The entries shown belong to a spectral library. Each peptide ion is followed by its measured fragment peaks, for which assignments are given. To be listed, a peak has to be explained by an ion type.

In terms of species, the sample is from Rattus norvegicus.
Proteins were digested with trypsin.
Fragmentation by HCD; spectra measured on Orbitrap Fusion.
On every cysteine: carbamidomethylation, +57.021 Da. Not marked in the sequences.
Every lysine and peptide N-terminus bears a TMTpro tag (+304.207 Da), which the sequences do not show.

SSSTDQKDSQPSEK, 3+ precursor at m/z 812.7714
	305.21 | 378 whole tag
	392.25 | 222 b1
	451.32 | 444 y1
	479.28 | 86 b2
	566.31 | 74 b3
	580.36 | 134 y2
	667.36 | 79 b4
	667.39 | 101 y3
	729.39 | 251 b8 2+
	729.89 | 273 b8 2+ isotope
	764.45 | 999 y4
	782.39 | 440 b5
	807.10 | 80 parent-NH3 3+
	807.43 | 132 parent-NH3 3+ isotope
	836.94 | 143 b10 2+
	910.44 | 88 b6
	979.54 | 208 y6
	1094.56 | 73 y7
	1095.57 | 95 y7 isotope
ID confidence: high